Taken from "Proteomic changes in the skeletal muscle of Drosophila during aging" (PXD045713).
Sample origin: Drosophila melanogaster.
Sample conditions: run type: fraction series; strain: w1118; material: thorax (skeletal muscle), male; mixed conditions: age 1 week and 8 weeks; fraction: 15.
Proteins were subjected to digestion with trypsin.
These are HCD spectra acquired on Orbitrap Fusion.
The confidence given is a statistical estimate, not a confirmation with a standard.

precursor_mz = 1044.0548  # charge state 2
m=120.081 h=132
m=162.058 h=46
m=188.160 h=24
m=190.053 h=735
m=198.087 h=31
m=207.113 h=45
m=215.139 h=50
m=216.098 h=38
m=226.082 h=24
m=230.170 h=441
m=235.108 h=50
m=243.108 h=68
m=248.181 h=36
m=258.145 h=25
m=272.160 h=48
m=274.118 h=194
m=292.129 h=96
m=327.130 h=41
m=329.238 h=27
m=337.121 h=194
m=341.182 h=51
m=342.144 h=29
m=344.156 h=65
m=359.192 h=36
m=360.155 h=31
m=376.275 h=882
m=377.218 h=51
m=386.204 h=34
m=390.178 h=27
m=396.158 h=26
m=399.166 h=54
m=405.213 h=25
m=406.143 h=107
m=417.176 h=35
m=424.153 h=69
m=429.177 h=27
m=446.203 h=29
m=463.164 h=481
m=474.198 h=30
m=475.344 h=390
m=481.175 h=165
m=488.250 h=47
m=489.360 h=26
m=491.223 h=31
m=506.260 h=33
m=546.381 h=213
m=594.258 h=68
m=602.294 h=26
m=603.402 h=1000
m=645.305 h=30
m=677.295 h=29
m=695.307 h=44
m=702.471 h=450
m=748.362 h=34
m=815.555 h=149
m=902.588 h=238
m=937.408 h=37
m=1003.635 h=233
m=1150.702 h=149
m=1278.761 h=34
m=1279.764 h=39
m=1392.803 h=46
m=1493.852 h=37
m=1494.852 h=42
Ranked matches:
1. [Acetyl]-M[Oxidation]FSGLTNQFTSLVGAVK[TMT6plex]	firm
PTMs: acetylation on the N-terminus, oxidation on M1 and a TMT 6/10/11-plex tag on K17
Elemental formula: C91[13C]4H152N21[15N]O28S
Theoretical neutral mass: 2086.0972 Da
Precursor error: -1.0 ppm
Explained intensity: 92%
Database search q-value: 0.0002
Neutral mass: 2086.095 Da
Order taken from the database: none
Matched peaks: y4+ 603.402, y1+ 376.275, b1+ 190.053, b4-H2O+ 463.164, y5+ 702.471, tag ion 230.170, y2+ 475.344, y7+ 902.588, y8+ 1003.635, y3+ 546.381, b2+ 337.121, internal FSG-H2O 274.118, b4+ 481.175, y6+ 815.555, y9+ 1150.702, immonium F 120.081, b3-H2O+ 406.143, internal FSG 292.129, b3+ 424.153, internal NQ 243.108, b5+ 594.258, internal TNQ 344.156, internal LT 215.139, internal FS 235.108, internal GLT 272.160, y11+ 1392.803, a1+ 162.058, internal FS-CO 207.113, b6+ 695.307, y12+ isotope 1494.852, y10+ isotope 1279.764, internal TN 216.098, b8+ 937.408, y12+ 1493.852, internal SGLT 359.192, b4-CH4SO+ 417.176, internal GLTN 386.204, y10+ 1278.761, b3-CH4SO+ 360.155, internal TNQF 491.223, internal TN-H2O 198.087, b6-H2O+ 677.295, internal NQF 390.178, a3+ 396.158, internal FSGL 405.213, internal SGL 258.145